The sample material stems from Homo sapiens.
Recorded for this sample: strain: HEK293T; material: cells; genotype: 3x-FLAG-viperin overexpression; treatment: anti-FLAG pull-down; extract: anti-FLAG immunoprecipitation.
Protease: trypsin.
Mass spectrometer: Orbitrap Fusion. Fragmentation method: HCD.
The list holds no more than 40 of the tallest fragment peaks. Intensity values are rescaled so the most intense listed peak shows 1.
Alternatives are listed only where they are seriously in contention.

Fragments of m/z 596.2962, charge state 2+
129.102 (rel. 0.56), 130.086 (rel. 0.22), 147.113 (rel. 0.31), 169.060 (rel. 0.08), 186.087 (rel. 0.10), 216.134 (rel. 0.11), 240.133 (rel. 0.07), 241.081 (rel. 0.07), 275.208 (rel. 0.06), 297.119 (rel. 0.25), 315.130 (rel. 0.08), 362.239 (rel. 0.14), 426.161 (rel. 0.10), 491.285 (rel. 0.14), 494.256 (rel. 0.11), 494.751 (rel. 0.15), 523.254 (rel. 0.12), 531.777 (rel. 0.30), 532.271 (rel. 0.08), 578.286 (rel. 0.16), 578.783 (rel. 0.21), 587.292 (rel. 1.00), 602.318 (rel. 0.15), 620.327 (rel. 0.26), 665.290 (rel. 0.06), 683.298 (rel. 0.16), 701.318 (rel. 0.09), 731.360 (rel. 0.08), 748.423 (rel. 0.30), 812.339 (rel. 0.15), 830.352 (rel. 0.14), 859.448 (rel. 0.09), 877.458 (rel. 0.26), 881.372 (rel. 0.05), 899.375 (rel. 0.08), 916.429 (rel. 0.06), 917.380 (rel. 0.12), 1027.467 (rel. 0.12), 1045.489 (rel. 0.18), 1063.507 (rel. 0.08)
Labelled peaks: [(129.102, "y1-H2O"), (130.086, "y1-NH3"), (147.113, "y1"), (169.060, "b2-H2O"), (186.087, "int(GQ)"), (216.134, "int(SK)"), (275.208, "y2"), (297.119, "b3-H2O"), (315.130, "b3"), (362.239, "y3"), (426.161, "b4-H2O"), (491.285, "y4"), (494.256, "y8-H2O++"), (494.751, "y8-NH3++"), (523.254, "b9++"), (531.777, "y9++"), (587.292, "prec-H2O++"), (602.318, "y5-H2O"), (620.327, "y5"), (683.298, "b6-H2O"), (701.318, "b6"), (748.423, "y6"), (812.339, "b7-H2O"), (830.352, "b7"), (859.448, "y7-H2O"), (877.458, "y7"), (899.375, "b8-H2O"), (917.380, "b8"), (1027.467, "b9-H2O"), (1045.489, "b9")]
Suggested sequence: EGQEKEESKK [high]
Cleavages seen: 8 of 9
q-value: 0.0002
From protein: 26S proteasome non-ATPase regulatory subunit 7 (PSMD7, P51665)
Protein's organism: Homo sapiens
Stretches of unproven order: G2-Q3